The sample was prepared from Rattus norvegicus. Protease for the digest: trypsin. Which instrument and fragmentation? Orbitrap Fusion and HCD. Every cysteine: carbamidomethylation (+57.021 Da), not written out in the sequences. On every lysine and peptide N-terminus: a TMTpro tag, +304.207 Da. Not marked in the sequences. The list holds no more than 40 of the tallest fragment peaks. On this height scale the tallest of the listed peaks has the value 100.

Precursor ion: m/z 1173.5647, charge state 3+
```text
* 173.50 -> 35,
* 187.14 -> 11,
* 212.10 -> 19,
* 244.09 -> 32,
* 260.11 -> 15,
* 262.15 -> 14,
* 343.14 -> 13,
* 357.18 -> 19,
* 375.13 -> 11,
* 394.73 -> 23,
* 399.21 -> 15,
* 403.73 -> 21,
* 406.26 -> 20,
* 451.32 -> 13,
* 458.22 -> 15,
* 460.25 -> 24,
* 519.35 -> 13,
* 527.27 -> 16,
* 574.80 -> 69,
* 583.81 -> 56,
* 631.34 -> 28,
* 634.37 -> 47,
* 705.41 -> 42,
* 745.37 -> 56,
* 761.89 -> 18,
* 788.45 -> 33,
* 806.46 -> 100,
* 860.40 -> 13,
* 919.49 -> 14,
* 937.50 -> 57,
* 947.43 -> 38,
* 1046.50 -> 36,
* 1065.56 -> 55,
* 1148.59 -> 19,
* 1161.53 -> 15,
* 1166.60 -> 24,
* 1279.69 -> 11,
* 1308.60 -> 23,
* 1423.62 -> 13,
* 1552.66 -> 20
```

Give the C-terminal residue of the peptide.
Arginine, R.

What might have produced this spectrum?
{"TLDATMQTLQDMLTVEDFDVSDAFQHSR": 0.99}

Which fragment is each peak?
ion	m/z
int QD	244.09
int MQ	260.11
y(2)	262.15
int LQD	357.18
int QDM	375.13
y(3)	399.21
b(1)	406.26
int TLQD	458.22
b(2)	519.35
y(4)	527.27
b(3)	634.37
b(4)	705.41
y(6)	745.37
b(5)-H2O	788.45
b(5)	806.46
y(7)	860.40
b(6)-H2O	919.49
b(6)	937.50
y(8)	947.43
y(9)	1046.50
b(7)	1065.56
b(8)-H2O	1148.59
y(10)	1161.53
b(8)	1166.60
b(9)	1279.69
y(11)	1308.60
y(12)	1423.62
y(13)	1552.66

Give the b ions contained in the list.
b1, b2, b3, b4, b5, b6, b7, b8 and b9.

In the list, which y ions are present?
y2, y3, y4, y6, y7, y8, y9, y10, y11, y12 and y13.

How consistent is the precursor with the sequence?
The calculated m/z comes out at 1173.5628, for an error of +1.6 ppm.

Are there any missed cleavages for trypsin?
No missed cleavages.